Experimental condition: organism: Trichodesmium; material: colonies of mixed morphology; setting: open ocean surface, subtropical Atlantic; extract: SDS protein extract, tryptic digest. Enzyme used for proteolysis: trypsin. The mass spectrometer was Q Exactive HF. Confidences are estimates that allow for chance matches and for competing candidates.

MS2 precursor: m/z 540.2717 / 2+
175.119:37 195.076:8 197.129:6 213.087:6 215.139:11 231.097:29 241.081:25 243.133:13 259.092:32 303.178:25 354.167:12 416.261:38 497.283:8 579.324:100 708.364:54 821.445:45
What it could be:
1. EELEYQLR, 98%
PTMs: none | Cleavages seen: 5 of 7 | Precursor neutral mass: 1078.529 Da
Assigned peaks: y_1 at 175.119 | y_3 at 416.261 | y_4 at 579.324 | y_5 at 708.364 | y_6 at 821.445 | b_2 at 259.092 | b_2-H2O at 241.081 | b_3-H2O at 354.167 | a_2 at 231.097 | internal EL-CO at 215.139 | internal EL at 243.133